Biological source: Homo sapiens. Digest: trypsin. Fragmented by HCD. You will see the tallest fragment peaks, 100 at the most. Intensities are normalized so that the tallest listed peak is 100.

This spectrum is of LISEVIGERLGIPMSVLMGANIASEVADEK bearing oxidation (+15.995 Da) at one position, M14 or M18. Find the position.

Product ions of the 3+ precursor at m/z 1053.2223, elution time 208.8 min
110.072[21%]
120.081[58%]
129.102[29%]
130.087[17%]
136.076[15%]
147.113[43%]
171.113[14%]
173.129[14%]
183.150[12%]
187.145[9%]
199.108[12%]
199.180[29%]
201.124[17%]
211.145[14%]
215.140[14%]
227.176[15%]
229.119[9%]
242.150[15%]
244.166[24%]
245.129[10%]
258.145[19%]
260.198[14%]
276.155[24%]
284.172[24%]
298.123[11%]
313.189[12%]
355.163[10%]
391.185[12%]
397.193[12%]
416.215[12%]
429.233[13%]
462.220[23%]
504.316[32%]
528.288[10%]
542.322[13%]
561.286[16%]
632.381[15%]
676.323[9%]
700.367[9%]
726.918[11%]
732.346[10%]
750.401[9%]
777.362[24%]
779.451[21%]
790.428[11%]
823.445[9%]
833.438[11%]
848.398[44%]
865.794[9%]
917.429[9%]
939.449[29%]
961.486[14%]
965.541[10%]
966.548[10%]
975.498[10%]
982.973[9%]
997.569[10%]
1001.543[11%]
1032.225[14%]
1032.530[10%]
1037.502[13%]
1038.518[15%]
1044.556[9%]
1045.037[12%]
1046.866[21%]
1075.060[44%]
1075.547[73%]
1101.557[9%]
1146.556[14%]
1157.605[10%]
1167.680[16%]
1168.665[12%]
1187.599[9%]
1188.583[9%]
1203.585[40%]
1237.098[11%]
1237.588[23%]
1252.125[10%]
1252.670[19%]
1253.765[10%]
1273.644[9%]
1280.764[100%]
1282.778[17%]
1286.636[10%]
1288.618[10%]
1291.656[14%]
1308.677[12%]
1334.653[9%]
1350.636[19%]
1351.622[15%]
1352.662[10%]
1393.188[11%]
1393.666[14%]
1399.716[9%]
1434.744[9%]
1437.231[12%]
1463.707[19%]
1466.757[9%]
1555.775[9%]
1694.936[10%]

Placement on M18 fits y14²⁺ at 732.346, y13 at 1350.636 and y14 at 1463.707; placement on M14 does not. Site assignment: M18 (LISEVIGERLGIPMSVLM(ox)GANIASEVADEK).

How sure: 99%
Fragment matches: 129.10: y1-H2O | 130.09: y1-NH3 | 147.11: y1 | 171.11: internal IG | 173.13: internal IS-CO | 183.15: internal IP-CO | 199.18: a2 | 201.12: internal IS | 211.15: internal IP | 227.18: b2 | 229.12: internal EV | 258.15: y2-H2O | 276.16: y2 | 391.19: y3 | 429.23: internal ISEV | 462.22: y4 | 528.29: internal PMSVL | 542.32: b5 | 561.29: y5 | 632.38: b12-NH3²⁺ | 732.35: y14²⁺ | 777.36: y7 | 823.45: b8-H2O | 848.40: y8 | 939.45: y18²⁺ | 961.49: y9 | 997.57: b9 | 1075.55: y10 | 1146.56: y11 | 1167.68: b11 | 1203.59: y12 | 1252.13: y24²⁺ | 1280.76: b12 | 1308.68: y25²⁺ | 1350.64: y13 | 1399.72: y14-CH4SO | 1463.71: y14 | 1694.94: b16